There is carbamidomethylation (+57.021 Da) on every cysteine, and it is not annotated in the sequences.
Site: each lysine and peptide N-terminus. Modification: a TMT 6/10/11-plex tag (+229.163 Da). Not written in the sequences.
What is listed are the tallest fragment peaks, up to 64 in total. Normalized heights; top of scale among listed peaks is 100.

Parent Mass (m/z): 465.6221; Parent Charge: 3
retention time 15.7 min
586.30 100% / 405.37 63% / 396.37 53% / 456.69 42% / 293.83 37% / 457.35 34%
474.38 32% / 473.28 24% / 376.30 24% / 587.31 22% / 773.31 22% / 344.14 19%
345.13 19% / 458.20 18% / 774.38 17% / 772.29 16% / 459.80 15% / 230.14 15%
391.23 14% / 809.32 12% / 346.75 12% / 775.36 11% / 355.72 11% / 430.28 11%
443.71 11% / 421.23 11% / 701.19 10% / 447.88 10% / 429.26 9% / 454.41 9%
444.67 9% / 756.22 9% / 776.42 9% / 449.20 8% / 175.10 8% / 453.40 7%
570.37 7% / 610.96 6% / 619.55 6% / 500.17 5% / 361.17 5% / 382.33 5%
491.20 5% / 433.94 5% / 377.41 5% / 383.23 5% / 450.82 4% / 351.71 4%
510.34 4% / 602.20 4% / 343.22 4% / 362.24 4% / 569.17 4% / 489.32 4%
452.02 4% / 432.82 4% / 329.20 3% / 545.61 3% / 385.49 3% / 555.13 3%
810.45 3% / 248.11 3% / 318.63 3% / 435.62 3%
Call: GGQLHSPLK
Confidence: good, 90%
Alternative assignments: none found
Mods: only the fixed ones | Elemental formula: C57[13C]8H109N15[15N]2O16 | Error: -0.2 ppm | Intensity explained: 37% | Cleavages seen: 4 of 8 | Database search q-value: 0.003 | Taxon: Homo sapiens | Order not shown by the fragments: G1-G2, Q3-S6
Fragment assignments: b2 (344.14), y1 (376.30), y1 M+1 (377.41), b6-H2O²⁺ (396.37), b6²⁺ (405.37), precursor-H2O³⁺ (459.80), y2 (489.32), b8²⁺ (510.34), y3 (586.30), y3 M+1 (587.31), b6 (809.32)

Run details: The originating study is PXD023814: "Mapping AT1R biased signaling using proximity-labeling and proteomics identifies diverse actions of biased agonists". The sample derives from Homo sapiens. The sample: material: cells (streptavidin-enriched proximity-labeled proteins); genotype: doxycycline-inducible AT1R-APEX overexpression; extract: biotin-streptavidin enrichment; method: TMT multiplexed labeling, Orbitrap. Protein cleavage by trypsin. Spectra were acquired by CID fragmentation. Fragment masses are of low resolution, good to about 0.5 m/z.